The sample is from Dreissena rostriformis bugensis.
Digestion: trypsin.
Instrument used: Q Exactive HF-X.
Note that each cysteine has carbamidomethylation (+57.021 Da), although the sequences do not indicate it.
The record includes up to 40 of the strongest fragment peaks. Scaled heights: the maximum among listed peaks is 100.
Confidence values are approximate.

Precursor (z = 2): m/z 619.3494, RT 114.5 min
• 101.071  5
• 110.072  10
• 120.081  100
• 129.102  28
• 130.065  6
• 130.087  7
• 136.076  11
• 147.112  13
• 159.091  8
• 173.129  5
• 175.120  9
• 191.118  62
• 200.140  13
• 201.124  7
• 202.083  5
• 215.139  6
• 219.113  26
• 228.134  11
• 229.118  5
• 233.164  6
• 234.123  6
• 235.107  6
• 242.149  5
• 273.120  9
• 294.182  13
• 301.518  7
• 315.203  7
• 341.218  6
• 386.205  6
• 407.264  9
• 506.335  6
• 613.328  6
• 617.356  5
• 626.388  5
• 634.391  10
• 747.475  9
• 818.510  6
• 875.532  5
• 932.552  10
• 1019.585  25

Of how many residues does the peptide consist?
The peptide has 12 residues.

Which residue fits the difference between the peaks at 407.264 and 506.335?
Measured gap 99.071 versus residue mass 99.068: a match to valine (V).

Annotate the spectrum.
101.07 (immonium Q), 120.08 (immonium F), 129.10 (y1-H2O), 130.09 (y1-NH3), 147.11 (y1), 191.12 (a2), 200.14 (internal QV-CO), 202.08 (internal SGG), 219.11 (b2), 228.13 (internal QV), 235.11 (internal FS), 242.15 (internal IQ), 273.12 (internal SGGA), 294.18 (y2), 341.22 (internal IQV), 407.26 (y3), 506.34 (y4), 634.39 (y5), 747.48 (y6), 818.51 (y7), 875.53 (y8), 932.55 (y9), 1019.59 (y10)

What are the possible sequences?
AFSGGAIQVLFK
Confidence: high, 99%

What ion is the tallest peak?
At m/z 120.081: immonium F, corresponding to the immonium ion of phenylalanine.

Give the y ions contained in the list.
y1, y2, y3, y4, y5, y6, y7, y8, y9 and y10.

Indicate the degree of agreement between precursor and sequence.
Calculated m/z 619.3506 implies an error of -1.9 ppm.

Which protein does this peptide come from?
Importin N-terminal domain-containing protein (DPMN_100118, A0A9D4LGQ8, Dreissena polymorpha), residues 296 to 307.